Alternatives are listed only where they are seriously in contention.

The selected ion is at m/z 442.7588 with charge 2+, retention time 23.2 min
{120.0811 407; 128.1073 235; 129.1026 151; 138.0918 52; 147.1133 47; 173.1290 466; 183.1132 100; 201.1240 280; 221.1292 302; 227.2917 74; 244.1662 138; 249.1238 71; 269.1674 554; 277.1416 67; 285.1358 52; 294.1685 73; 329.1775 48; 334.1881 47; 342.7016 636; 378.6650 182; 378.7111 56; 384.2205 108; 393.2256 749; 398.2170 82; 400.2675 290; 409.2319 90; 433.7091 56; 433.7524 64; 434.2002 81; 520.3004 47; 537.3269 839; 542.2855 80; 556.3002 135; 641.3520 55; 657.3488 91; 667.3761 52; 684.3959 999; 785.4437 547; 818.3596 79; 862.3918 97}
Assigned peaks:
147.1133: y1 +K
244.1662: y2 +P
400.2675: y3 +R
537.3269: y4 +H
269.1674: y4^2
684.3959: y5 +F
342.7016: y5^2
785.4437: y6 +T
393.2256: y6^2
201.1240: b2 +VT
641.3520: b5 +FHR
129.1026: y1-H2O
520.3004: y4-NH3
667.3761: y5-NH3
334.1881: y5-NH3^2
384.2205: y6-H2O^2
183.1132: b2-H2O
173.1290: a2
433.7524: precursor-H2O^2
221.1292: internal-TF-CO
249.1238: internal-TF
285.1358: internal-FH
294.1685: internal-HR
542.2855: internal-TFHR
120.0811: imm F
Proposed sequence: VTFHRPK
Estimated confidence: very high, 99%
Molecular formula: C41H65N13O9; Monoisotopic mass: 883.5028 Da; Error: +0.3 ppm; Share of listed intensity explained: 83%; Bond coverage: 6 of 6; Residues whose order the peaks leave open: none

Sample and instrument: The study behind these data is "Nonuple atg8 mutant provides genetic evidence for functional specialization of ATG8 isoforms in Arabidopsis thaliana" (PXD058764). Sample from Arabidopsis thaliana. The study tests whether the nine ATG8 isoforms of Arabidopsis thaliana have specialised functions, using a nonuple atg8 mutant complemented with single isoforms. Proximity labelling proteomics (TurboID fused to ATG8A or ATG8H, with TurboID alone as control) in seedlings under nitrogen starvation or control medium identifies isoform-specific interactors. Digestion: trypsin. Acquisition: HCD on Orbitrap Exploris 480.